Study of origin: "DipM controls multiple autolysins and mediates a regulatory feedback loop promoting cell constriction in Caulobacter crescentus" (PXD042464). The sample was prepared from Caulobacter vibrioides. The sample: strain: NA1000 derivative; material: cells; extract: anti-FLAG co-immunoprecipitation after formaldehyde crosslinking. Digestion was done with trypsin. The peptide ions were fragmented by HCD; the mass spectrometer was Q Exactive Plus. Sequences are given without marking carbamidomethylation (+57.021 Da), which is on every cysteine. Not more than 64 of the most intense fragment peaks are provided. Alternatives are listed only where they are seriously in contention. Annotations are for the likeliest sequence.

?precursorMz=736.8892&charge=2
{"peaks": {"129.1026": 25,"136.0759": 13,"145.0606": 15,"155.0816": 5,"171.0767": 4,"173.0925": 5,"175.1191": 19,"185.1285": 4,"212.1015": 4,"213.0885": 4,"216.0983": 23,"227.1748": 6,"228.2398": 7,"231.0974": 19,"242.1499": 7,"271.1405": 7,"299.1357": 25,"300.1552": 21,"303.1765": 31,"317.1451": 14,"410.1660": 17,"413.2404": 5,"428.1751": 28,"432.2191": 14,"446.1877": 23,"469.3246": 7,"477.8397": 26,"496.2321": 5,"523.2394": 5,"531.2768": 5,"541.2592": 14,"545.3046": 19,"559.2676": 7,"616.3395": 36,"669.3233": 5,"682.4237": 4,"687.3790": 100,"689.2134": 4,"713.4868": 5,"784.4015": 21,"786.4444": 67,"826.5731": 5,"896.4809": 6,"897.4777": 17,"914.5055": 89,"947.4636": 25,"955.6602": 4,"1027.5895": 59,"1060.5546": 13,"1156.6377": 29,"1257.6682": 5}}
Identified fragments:
175.1191 → y1
303.1765 → y2
432.2191 → y3
545.3046 → y4
616.3395 → y5
687.3790 → y6
786.4444 → y7
914.5055 → y8
1027.5895 → y9
1156.6377 → y10
1257.6682 → y11
145.0606 → b2
216.0983 → b3
317.1451 → b4
446.1877 → b5
559.2676 → b6
897.4777 → y8-17
299.1357 → b4-18
428.1751 → b5-18
541.2592 → b6-18
669.3233 → b7-18
531.2768 → a6
155.0816 → int(AT-18)
173.0925 → int(AT)
185.1285 → int(AL)
213.0885 → int(TE-18)
231.0974 → int(TE)
242.1499 → int(LQ)
Possible peptides:
  SGATELQVAALEQR 99%
Mods: none
Theoretical neutral mass: 1471.7631 Da
Error: +0.5 ppm
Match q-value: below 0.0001
Protein match: Uncharacterized protein (CCNA_01117, A0A0H3C6I3)
Protein's organism: Caulobacter vibrioides